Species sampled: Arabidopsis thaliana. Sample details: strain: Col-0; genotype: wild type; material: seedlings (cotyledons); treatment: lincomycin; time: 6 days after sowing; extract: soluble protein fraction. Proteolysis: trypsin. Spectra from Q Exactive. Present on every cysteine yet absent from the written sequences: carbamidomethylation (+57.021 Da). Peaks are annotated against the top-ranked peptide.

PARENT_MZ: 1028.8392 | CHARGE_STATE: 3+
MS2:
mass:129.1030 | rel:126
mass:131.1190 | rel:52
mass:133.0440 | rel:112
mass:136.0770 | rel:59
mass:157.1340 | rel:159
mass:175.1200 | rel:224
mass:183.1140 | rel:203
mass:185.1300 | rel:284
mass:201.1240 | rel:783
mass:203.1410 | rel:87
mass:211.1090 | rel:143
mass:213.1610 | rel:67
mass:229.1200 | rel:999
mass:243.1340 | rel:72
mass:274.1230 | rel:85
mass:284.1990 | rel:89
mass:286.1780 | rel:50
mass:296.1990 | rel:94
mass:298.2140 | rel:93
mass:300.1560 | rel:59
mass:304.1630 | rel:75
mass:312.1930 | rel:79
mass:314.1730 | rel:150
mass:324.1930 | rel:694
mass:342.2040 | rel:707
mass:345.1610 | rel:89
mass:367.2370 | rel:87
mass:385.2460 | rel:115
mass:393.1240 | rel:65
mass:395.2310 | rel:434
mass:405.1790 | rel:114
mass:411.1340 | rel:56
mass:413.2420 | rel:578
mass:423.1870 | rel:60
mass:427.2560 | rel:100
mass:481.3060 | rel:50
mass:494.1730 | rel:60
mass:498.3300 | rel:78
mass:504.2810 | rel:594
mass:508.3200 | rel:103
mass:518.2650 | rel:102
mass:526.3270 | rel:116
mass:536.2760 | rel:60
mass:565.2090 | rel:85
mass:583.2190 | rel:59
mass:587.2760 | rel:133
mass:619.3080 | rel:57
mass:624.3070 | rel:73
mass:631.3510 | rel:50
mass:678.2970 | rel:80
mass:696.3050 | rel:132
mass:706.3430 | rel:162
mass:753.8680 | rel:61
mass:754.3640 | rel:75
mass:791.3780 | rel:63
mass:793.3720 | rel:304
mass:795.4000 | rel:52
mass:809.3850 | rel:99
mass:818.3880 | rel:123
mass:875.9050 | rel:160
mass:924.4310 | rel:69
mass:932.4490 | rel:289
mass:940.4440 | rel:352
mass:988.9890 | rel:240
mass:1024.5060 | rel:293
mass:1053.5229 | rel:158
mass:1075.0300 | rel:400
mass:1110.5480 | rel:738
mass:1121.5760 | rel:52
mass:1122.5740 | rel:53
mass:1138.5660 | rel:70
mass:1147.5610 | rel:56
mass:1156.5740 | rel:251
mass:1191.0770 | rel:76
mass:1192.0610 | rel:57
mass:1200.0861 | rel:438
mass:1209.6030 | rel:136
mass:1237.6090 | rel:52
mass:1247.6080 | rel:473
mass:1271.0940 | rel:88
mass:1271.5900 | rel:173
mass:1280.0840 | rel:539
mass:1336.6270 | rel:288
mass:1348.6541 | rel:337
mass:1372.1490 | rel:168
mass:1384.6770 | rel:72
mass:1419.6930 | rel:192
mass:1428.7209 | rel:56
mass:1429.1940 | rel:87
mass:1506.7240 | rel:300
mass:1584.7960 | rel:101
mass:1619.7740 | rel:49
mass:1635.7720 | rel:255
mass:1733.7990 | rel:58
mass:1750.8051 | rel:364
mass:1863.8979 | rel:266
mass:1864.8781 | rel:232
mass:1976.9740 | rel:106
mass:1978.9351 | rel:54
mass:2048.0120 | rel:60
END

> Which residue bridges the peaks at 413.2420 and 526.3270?
Gap 113.0850: leucine or isoleucine (L/I), residue mass 113.0841.

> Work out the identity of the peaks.
133.0440 is imm C(cam), 136.0770 is imm Y, 157.1340 is LA-CO internal, 175.1200 is y1, 185.1300 is LA internal, 201.1240 is a2, 211.1090 is b2-H2O, 213.1610 is VL internal, 229.1200 is b2, 243.1340 is IE internal, 274.1230 is LC internal, 284.1990 is VLA internal, 286.1780 is TAL internal, 298.2140 is LAL internal, 304.1630 is y2, 324.1930 is b3-H2O, 342.2040 is b3, 345.1610 is y6-NH3 2+, 385.2460 is a4, 393.1240 is CSY-H2O internal, 395.2310 is b4-H2O, 411.1340 is CSY internal, 413.2420 is b4, 423.1870 is SYTA internal, 498.3300 is a5, 504.2810 is y4, 508.3200 is b5-H2O, 518.2650 is y9-H2O 2+, 526.3270 is b5, 619.3080 is y5, 624.3070 is y11 2+, 706.3430 is y6, 753.8680 is y14 2+, 754.3640 is y14 2+ isotope, 793.3720 is y7, 809.3850 is y15-H2O 2+, 818.3880 is y15 2+, 875.9050 is y16 2+, 932.4490 is y17 2+, 940.4440 is y8, 988.9890 is y18 2+, 1024.5060 is y19 2+, 1053.5229 is y9, 1075.0300 is y20 2+, 1110.5480 is y10, 1147.5610 is y21-H2O 2+, 1156.5740 is y21 2+, 1191.0770 is y22-H2O 2+, 1200.0861 is y22 2+, 1247.6080 is y11, 1271.0940 is y23-H2O 2+, 1271.5900 is y23-NH3 2+, 1280.0840 is y23 2+, 1336.6270 is y24 2+, 1348.6541 is y12, 1372.1490 is y25 2+, 1419.6930 is y13, 1506.7240 is y14, 1635.7720 is y15, 1750.8051 is y16, 1863.8979 is y17, 1976.9740 is y18, 2048.0120 is y19

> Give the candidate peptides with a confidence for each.
EVLALCSYTALLDESATHGLFSSDSIER (0.99)